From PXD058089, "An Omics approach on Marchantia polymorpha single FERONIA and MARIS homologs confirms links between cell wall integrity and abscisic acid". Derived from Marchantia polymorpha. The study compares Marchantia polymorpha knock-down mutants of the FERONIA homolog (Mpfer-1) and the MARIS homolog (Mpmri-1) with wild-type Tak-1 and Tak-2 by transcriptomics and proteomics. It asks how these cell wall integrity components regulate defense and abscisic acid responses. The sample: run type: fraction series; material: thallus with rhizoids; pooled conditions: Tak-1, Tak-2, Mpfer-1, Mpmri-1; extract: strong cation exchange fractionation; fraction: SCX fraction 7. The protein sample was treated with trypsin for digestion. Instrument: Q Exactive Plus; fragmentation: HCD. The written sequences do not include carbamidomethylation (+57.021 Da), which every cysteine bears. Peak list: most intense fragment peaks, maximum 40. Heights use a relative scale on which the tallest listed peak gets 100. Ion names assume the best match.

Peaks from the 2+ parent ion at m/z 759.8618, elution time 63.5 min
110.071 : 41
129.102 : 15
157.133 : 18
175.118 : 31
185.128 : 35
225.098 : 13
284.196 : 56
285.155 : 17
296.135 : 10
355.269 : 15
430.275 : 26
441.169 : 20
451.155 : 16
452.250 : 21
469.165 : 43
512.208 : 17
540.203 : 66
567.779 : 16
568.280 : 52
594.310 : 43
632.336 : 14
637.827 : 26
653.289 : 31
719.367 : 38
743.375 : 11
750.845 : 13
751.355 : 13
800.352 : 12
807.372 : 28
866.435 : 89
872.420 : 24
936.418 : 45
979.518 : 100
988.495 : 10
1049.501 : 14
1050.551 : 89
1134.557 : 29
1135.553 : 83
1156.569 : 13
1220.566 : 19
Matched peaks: {"175.118": "y_1", "430.275": "y_4", "632.336": "y_6", "719.367": "y_7", "866.435": "y_8", "979.518": "y_9", "1050.551": "y_10", "594.310": "y_11++", "637.827": "y_12++", "469.165": "b_4", "540.203": "b_5", "653.289": "b_6", "800.352": "b_7", "451.155": "b_4-H2O", "441.169": "a_4", "512.208": "a_5", "751.355": "parent-NH3++", "157.133": "int. AL-CO", "185.128": "int. AL", "225.098": "int. SH", "296.135": "int. SHA", "110.071": "immonium H"}
Possible sequences:
1) DESHALFSSDAIAR (0.99)
Formula: C64H99N19O24 | Calculated monoisotopic mass: 1517.7110 Da | Error: -1.3 ppm | Intensity explained: 62% | Bond coverage: 9 of 13 | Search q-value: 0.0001 | Taxon: Marchantia polymorpha | Neutral mass: 1517.709 Da